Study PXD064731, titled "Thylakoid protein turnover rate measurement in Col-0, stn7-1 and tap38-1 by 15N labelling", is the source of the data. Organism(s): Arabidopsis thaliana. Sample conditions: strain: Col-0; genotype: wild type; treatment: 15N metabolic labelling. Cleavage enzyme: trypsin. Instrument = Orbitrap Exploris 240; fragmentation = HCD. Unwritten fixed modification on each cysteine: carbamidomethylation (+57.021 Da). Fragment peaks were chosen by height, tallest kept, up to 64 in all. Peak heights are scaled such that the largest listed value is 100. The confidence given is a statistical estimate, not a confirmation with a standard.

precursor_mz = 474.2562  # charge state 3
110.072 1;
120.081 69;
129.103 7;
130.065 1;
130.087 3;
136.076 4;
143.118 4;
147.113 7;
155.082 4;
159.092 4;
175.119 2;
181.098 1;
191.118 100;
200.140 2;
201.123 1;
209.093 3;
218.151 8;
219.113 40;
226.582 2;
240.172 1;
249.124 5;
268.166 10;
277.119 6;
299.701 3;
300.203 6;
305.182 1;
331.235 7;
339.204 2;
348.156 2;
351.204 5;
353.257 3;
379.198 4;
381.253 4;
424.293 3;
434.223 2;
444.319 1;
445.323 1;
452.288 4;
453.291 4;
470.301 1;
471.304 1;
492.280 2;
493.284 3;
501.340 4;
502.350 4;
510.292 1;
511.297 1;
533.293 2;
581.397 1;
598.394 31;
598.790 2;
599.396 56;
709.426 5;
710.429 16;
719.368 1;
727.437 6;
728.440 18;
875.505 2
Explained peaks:
ion	m/z
y1 +K	147.113
y3 +GT	305.182
y4 +E	434.223
y5 +V	533.293
y6 +W	719.368
y1-H2O	129.103
y1-NH3	130.087
b4-H2O	424.293
immonium W	159.092
Ranked matches:
  KVLTMEWVEGTK 90%
Modified residues: none
Formula: C64H105N15O19S
Calculated monoisotopic mass: 1419.7432 Da
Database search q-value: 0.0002
Likely interfering peptide: AFEPGLLAK [z=2] - y2 218.151, b2 219.113, y3 331.235, b3 348.156, y4 444.319, y5 501.340, y6 598.394, y7 727.437